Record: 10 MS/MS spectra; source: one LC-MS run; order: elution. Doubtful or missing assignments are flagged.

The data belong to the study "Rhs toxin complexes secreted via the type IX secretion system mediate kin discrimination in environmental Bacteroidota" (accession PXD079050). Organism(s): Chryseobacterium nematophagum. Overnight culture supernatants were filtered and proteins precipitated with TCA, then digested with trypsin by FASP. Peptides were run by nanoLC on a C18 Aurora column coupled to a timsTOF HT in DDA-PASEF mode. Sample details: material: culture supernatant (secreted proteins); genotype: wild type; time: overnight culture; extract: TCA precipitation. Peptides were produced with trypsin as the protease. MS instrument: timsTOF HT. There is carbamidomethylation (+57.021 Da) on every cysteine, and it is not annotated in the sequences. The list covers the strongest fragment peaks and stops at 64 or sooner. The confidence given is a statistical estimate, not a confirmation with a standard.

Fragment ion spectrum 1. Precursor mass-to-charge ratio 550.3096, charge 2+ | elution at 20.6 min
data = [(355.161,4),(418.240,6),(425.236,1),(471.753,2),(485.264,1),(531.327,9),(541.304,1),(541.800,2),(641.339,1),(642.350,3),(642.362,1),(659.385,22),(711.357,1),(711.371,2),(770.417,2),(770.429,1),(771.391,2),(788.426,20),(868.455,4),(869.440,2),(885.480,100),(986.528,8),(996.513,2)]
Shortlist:
1. LTPQ[Deamidated]QIKDR: 95%
Assigned peaks:
355.16: internal-PQ[Deamidated]Q
418.24: y3
531.33: y4
541.30: prec-H2O^2
541.80: prec-NH3^2
642.36: y5-NH3
659.39: y5
711.37: internal-PQ[Deamidated]QIKD
770.42: y6-H2O
788.43: y6
868.46: y7-NH3
885.48: y7
986.53: y8

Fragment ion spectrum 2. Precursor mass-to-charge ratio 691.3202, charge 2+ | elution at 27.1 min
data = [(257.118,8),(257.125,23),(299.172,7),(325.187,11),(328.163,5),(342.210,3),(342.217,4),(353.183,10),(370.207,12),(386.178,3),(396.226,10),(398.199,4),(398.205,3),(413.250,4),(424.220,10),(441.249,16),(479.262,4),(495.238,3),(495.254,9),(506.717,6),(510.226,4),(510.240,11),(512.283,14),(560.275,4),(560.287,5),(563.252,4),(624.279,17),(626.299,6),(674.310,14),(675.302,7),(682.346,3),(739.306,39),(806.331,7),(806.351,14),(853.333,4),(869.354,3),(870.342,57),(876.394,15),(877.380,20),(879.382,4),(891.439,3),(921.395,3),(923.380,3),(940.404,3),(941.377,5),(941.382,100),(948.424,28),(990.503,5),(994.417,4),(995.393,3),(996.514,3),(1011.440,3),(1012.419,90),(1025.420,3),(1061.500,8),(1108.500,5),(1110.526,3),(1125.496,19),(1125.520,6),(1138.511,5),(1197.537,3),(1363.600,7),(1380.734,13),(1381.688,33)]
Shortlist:
1. ANALAAMN[Deamidated]NSM[Oxidation]TR: 95%
Assigned peaks:
257.13: b3
299.17: internal-NAL
353.18: b4-NH3
370.21: b4
413.25: a5
424.22: b5-NH3
441.25: b5
495.25: b6-NH3
506.72: y9^2
510.24: y4
512.28: b6
563.25: y10^2
624.28: y5
626.30: b7-NH3
675.30: y6-CH4SO
739.31: y6
806.35: y7-CH4SO
853.33: y7-NH3
870.34: y7
877.38: y8-CH4SO
923.38: y8-H2O
941.38: y8
948.42: y9-CH4SO
994.42: y9-H2O
995.39: y9-NH3
1012.42: y9
1061.50: y10-CH4SO
1125.50: y10

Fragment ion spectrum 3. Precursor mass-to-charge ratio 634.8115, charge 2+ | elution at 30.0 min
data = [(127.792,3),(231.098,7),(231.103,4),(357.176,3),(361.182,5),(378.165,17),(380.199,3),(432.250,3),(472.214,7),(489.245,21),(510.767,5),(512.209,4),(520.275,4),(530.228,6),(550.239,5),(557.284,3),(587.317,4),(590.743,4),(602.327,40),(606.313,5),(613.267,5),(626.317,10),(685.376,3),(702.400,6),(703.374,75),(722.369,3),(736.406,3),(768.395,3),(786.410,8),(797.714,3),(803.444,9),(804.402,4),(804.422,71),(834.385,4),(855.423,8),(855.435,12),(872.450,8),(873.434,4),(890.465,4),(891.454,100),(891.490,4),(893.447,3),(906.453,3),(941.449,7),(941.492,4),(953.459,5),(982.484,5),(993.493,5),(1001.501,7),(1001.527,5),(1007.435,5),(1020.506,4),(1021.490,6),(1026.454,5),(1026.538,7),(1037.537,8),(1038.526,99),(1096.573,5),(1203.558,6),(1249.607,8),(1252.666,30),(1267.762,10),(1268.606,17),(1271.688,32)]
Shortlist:
1. TEFSTTLQN[Deamidated]AR: 80%
2. TEFSTTLQ[Deamidated]NAR: 10%
Same sequence; the site is what is uncertain.
Assigned peaks (top candidate):
231.10: b2
357.18: internal-LQN[Deamidated]
361.18: y3
378.17: b3
472.21: y4-NH3
489.25: y4
602.33: y5
703.37: y6
786.41: y7-H2O
804.42: y7
891.45: y8
1020.51: y9-H2O
1021.49: y9-NH3
1038.53: y9
1268.61: prec

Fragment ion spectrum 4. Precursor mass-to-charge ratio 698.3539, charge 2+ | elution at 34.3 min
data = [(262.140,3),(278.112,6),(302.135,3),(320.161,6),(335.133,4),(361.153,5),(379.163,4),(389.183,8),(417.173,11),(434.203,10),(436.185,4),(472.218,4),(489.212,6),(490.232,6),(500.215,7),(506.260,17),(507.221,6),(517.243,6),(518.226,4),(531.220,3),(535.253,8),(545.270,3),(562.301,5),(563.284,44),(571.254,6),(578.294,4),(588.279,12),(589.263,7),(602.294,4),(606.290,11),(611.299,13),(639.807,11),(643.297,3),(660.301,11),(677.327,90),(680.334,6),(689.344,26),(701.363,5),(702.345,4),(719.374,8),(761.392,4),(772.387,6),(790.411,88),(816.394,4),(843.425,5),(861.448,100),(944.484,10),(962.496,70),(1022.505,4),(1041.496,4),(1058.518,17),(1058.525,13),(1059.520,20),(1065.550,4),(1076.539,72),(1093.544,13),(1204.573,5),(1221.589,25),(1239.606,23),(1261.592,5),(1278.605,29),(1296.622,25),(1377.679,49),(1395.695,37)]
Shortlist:
1. VGYNTAINGPFN[Deamidated]K: 98%
Assigned peaks:
262.14: y2
278.11: internal-YN
320.16: b3
335.13: internal-GYN
361.15: internal-YNT-H2O
379.16: internal-YNT
417.17: b4-NH3
434.20: b4
436.19: internal-GYNT
506.26: y4
517.24: b5-H2O
518.23: b5-NH3
535.25: b5
563.28: y5
578.29: a6
588.28: b6-H2O
589.26: b6-NH3
606.29: b6
611.30: y11-H2O^2
639.81: y12-H2O^2
660.30: y6-NH3
677.33: y6
689.34: prec-H2O^2
701.36: b7-H2O
702.35: b7-NH3
719.37: b7
790.41: y7
816.39: b8-NH3
861.45: y8
944.48: y9-H2O
962.50: y9
1058.53: y10-H2O
1059.52: y10-NH3
1076.54: y10
1221.59: y11-H2O
1239.61: y11
1278.61: y12-H2O
1296.62: y12
1395.70: prec

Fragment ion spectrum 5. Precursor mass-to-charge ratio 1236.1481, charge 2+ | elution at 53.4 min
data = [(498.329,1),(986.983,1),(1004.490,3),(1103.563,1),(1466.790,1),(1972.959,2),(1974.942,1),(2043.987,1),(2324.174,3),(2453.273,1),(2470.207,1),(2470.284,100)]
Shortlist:
1. TLIVAPQTAGCVGVVPMQCLQ[Deamidated]VK with an M+1 precursor: 60%
2. something else: 40%
Assigned peaks:
498.33: b5
986.98: y18^2
1004.49: y8
1103.56: y9
1466.79: b15
1972.96: y18
2043.99: y19
2324.17: b22
2470.28: prec

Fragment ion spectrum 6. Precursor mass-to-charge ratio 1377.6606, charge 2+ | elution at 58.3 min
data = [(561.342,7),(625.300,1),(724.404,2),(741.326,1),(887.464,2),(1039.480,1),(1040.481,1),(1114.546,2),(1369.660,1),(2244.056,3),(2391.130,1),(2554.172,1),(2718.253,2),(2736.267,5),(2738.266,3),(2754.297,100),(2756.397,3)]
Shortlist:
1. LSYFNN[Deamidated]GSGVEVLEENNYYPFGLK: 55%
2. LSYFNNGSGVEVLEENN[Deamidated]YYPFGLK: 10%
3. LSYFNNGSGVEVLEEN[Deamidated]NYYPFGLK: 10%
4. something else: 25%
Same sequence; the site is what is uncertain.
Assigned peaks (top candidate):
561.34: y5
625.30: b5
724.40: y6
887.46: y7
1040.48: b10
2244.06: y20
2391.13: y21
2554.17: y22
2754.30: prec

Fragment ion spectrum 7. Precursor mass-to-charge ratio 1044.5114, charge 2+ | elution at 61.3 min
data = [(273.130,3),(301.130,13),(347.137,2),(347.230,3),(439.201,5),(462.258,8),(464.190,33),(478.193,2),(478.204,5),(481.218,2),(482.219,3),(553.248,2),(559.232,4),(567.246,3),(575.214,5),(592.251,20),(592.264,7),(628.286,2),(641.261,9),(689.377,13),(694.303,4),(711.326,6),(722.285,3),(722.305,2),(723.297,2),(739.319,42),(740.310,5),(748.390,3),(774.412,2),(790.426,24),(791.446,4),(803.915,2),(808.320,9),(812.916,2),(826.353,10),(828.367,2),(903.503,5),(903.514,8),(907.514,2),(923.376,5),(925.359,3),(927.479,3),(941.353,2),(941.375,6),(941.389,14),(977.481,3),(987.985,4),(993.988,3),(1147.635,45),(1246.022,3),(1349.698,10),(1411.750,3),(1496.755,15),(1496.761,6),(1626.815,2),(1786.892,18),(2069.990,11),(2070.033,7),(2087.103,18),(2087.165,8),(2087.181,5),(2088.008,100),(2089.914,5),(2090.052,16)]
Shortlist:
1. NWYQFSN[Deamidated]PFLTNLDLSK: 99%
Assigned peaks:
273.13: a2
301.13: b2
347.23: y3
439.20: internal-YQF
462.26: y4
464.19: b3
478.19: internal-QFSN[Deamidated]
478.20: internal-WYQ
575.21: b4-NH3
592.25: b4
689.38: y6
711.33: a5
722.29: b5-NH3
739.32: b5
790.43: y7
803.92: y14-H2O^2
812.92: y14^2
826.35: b6
903.51: y8
923.38: b7-H2O
941.38: b7
1147.64: y10
1349.70: y12
1496.76: y13
2088.01: prec

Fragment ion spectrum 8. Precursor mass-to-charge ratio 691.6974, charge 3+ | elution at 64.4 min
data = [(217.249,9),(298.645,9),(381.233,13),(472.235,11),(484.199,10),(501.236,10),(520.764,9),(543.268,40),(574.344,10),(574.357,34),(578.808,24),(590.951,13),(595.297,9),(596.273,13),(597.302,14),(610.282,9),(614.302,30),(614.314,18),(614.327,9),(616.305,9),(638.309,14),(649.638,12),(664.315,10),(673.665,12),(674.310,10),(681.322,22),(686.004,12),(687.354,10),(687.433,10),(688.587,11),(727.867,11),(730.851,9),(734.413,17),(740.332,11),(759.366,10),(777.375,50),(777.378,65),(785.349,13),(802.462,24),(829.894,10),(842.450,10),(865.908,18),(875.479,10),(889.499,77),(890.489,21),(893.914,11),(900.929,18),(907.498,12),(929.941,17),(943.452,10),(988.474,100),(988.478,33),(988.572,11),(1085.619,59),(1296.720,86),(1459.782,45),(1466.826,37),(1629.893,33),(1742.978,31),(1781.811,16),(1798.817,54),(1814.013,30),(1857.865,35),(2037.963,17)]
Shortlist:
1. N[Deamidated]SGIQIYPNPVSDILNVTK: 50%
2. NSGIQ[Deamidated]IYPNPVSDILNVTK: 45%
Same sequence; the site is what is uncertain.
Assigned peaks (top candidate):
484.20: b5-NH3
501.24: b5
574.36: y5
610.28: internal-PNPVSD
614.31: b6
687.43: y6
759.37: b7-H2O
777.38: b7
802.46: y7
842.45: y15-NH3^2
889.50: y8
907.50: y16^2
988.47: b9
988.57: y9
1085.62: y10
1296.72: y12
1459.78: y13
1814.01: y16

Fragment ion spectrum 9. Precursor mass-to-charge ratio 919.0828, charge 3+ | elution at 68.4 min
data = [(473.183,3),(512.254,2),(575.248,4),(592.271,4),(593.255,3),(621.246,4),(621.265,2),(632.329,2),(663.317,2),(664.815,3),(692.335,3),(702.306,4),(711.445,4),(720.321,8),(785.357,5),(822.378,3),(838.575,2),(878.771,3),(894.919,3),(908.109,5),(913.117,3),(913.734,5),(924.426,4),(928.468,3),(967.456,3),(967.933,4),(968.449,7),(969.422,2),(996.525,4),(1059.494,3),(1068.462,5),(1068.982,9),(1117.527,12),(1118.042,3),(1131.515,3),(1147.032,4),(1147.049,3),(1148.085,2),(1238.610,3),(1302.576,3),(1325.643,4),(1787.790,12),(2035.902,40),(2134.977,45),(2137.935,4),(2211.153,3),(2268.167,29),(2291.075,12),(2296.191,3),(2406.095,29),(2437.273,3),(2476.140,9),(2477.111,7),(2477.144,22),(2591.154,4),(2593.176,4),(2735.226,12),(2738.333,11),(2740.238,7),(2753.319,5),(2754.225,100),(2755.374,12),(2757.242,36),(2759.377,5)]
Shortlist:
1. YDAN[Deamidated]GVVTFDTQDTGFVHSSYGM[Oxidation]VK: 85%
2. something else: 15%
Assigned peaks:
512.25: y9^2
593.26: a6
621.25: b6
664.82: y12^2
702.31: b7-H2O
720.32: b7
924.43: y8
967.93: y17^2
968.45: b9
1059.49: y19-NH3^2
1117.53: y20^2
1787.79: y16
2035.90: y18
2134.98: y19
2291.08: y21
2406.10: y22
2477.14: y23

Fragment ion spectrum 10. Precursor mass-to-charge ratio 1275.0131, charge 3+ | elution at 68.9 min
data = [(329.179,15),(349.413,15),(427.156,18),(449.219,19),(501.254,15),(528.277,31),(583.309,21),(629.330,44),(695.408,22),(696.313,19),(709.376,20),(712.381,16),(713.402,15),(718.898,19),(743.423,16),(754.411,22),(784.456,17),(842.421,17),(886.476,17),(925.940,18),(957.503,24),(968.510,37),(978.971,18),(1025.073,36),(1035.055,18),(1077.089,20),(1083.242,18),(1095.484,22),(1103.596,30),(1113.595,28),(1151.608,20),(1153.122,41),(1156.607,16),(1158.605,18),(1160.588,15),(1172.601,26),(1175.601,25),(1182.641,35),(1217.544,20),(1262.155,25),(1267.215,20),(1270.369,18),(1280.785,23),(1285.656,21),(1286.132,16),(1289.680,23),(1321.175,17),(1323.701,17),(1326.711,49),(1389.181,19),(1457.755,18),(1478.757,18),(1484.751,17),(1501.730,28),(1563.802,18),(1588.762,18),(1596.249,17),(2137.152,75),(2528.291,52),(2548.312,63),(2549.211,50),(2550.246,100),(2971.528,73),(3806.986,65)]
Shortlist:
1. TIGNITLQQNVIVLNDQSIASVSQ[Deamidated]ITNQSLTFAYK: 50%
2. something else: 50%
Assigned peaks:
528.28: y4
583.31: b6-NH3
629.33: y5
695.41: b7-H2O
713.40: b7
957.50: y8
1172.60: y10
1182.64: b11
1285.66: y11
1321.18: y24^2
1484.75: y13-NH3
1501.73: y13
2528.29: y23